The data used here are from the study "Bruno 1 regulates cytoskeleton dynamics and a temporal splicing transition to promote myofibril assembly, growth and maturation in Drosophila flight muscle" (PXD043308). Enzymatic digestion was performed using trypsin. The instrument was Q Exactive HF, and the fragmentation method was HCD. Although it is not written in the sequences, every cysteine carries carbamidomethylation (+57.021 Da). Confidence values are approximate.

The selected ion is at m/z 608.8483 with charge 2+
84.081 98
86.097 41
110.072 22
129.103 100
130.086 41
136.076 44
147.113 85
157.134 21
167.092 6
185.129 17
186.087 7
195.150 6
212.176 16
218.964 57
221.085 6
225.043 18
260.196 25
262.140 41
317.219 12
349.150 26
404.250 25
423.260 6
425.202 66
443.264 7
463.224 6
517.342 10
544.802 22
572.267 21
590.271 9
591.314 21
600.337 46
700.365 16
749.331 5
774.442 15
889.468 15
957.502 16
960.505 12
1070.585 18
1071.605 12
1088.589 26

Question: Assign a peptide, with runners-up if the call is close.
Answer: KKADQEISGLK - 99%

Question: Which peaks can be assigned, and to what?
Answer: 147.113 is y1, 260.196 is y2, 317.219 is y3, 404.250 is y4, 517.342 is y5, 774.442 is y7, 889.468 is y8, 960.505 is y9, 1088.589 is y10, 544.802 is y10++, 443.264 is b4, 700.365 is b6, 957.502 is b9, 1070.585 is b10, 129.103 is y1-H2O, 130.086 is y1-NH3, 600.337 is parent-NH3++, 84.081 is immonium K-NH3, 86.097 is immonium L/I